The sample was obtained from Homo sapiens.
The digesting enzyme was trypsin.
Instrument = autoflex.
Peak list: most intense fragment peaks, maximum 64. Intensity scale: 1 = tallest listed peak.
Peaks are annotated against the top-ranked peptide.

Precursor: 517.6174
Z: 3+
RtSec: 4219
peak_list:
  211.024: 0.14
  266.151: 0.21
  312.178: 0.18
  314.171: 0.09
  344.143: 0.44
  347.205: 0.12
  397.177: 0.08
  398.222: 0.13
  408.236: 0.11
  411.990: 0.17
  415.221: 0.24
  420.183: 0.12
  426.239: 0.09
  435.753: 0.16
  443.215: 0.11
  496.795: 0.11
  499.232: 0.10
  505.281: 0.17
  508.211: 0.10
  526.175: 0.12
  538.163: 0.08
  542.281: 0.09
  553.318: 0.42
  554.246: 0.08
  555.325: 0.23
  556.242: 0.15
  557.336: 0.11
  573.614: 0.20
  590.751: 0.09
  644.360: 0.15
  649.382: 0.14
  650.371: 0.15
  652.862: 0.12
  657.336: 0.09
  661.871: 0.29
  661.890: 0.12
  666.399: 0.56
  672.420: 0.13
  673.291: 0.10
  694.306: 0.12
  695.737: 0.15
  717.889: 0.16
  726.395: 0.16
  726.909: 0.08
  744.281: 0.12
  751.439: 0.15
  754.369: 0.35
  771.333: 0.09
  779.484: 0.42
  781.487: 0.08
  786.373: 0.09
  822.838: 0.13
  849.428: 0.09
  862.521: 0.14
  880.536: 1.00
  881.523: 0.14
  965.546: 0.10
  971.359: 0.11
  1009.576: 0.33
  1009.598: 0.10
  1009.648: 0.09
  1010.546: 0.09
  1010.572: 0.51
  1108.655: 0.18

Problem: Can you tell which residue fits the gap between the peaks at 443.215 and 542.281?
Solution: The residue mass of valine (V) is 99.068, which matches the gap of 99.066.

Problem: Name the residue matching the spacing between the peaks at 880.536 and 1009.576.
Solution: With a residue mass of 129.043, glutamate (E) matches the gap of 129.040.

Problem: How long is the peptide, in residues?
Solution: It contains 13 residues.

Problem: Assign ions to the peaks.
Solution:
| m/z | ion |
|---|---|
| 312.178 | y2 +HR |
| 553.318 | y4 +QL |
| 666.399 | y5 +L |
| 779.484 | y6 +L |
| 880.536 | y7 +T |
| 1009.576 | y8 +E |
| 1108.655 | y9 +V |
| 661.871 | y11^2 +DV |
| 726.395 | y12^2 +E |
| 344.143 | b3 +VED |
| 443.215 | b4 +V |
| 542.281 | b5 +V |
| 408.236 | y3-NH3 |
| 649.382 | y5-NH3 |
| 862.521 | y7-H2O |
| 652.862 | y11-H2O^2 |
| 717.889 | y12-NH3^2 |
| 754.369 | b7-H2O |
| 415.221 | a4 |
| 314.171 | int(DVV) |

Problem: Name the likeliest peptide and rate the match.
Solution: VEDVVETLLQLHR, 99%

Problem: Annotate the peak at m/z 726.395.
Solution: The ion y12^2 gives the peak at m/z 726.395; it corresponds to the last 12 residues (EDVVETLLQLHR), charge 2+.

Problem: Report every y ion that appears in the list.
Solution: y2, y4, y5, y6, y7, y8, y9, y11 and y12.